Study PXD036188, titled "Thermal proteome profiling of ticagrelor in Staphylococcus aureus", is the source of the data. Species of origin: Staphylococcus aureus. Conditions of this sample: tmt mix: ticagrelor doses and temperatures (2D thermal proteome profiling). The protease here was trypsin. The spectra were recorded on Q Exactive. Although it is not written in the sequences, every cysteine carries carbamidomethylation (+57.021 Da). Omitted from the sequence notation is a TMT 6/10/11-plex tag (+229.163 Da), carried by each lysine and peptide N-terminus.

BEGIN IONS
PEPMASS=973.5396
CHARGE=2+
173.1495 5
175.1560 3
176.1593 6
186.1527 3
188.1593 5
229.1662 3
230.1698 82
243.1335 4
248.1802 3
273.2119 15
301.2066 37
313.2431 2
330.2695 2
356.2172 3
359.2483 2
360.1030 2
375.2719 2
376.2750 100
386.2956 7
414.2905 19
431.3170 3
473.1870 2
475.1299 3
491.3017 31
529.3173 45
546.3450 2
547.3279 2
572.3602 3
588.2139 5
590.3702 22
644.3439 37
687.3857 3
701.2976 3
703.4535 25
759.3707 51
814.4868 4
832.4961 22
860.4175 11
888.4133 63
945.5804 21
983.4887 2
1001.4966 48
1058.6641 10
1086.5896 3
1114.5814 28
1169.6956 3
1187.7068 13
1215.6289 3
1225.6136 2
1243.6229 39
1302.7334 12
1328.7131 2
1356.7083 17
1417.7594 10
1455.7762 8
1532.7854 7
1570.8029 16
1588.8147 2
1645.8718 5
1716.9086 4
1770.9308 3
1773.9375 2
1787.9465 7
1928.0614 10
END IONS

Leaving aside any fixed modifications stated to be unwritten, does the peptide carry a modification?
Negative.

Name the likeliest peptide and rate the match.
* ALDDDEIIELVDK (prob. 99%)

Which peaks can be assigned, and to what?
{"230.17": "tag ion", "243.13": "int(EI)", "273.21": "a1", "301.21": "b1", "356.22": "int(EII)", "359.25": "y1-NH3", "360.10": "int(DDE)", "376.28": "y1", "386.30": "a2", "414.29": "b2", "473.19": "int(DDEI)", "475.13": "int(DDDE)", "491.30": "y2", "529.32": "b3", "572.36": "y3-H2O", "590.37": "y3", "644.34": "b4", "703.45": "y4", "759.37": "b5", "814.49": "y5-H2O", "832.50": "y5", "860.42": "a6", "888.41": "b6", "945.58": "y6", "983.49": "b7-H2O", "1001.50": "b7", "1058.66": "y7", "1086.59": "a8", "1114.58": "b8", "1169.70": "y8-H2O", "1187.71": "y8", "1215.63": "a9", "1225.61": "b9-H2O", "1243.62": "b9", "1302.73": "y9", "1328.71": "a10", "1356.71": "b10", "1417.76": "y10", "1455.78": "b11", "1532.79": "y11", "1570.80": "b12", "1645.87": "y12"}

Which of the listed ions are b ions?
b1, b2, b3, b4, b5, b6, b7, b8, b9, b10, b11 and b12.